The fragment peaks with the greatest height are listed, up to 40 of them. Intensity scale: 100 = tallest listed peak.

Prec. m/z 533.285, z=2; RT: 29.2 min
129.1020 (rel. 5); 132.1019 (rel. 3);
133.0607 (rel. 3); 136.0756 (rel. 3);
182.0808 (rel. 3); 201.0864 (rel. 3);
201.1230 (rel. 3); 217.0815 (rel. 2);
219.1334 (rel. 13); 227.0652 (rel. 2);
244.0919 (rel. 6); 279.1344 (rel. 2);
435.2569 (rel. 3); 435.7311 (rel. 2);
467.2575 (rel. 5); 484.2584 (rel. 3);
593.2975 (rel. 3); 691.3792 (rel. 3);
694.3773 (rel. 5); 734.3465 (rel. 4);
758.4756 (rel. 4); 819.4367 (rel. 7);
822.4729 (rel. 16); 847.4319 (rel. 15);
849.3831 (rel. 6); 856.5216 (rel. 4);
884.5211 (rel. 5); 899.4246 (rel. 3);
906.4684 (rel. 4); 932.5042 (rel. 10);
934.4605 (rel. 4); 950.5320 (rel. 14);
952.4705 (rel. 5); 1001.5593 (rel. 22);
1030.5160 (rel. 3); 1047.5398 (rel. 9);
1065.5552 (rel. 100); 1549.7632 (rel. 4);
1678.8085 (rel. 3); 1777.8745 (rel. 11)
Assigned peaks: {"132.1019": "y1", "219.1334": "y2", "694.3773": "y6", "822.4729": "y7", "950.5320": "y8", "244.0919": "b2", "734.3465": "b6", "847.4319": "b7", "934.4605": "b8", "201.1230": "y2-H2O", "758.4756": "y7-CH4SO", "467.2575": "y8-NH3^2+", "227.0652": "b2-NH3", "819.4367": "a7", "906.4684": "a8", "1065.5552": "p"}
Best match: DQKM[+15.9949]KSISL
Certainty: confident, 99%
Elemental formula: C44H80N12O16S
Intensity explained: 63%
Cleavages seen: 6 of 8

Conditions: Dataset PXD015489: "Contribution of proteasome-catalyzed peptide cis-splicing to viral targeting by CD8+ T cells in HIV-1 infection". This sample is of Homo sapiens origin. Recorded for this sample: strain: C8166; material: T cell line cells; treatment: HIV-1 IIIB infection; extract: HLA class I-bound peptides (W6/32 immunoprecipitation). No protease was used to prepare these peptides. Data acquired on Orbitrap Fusion Lumos.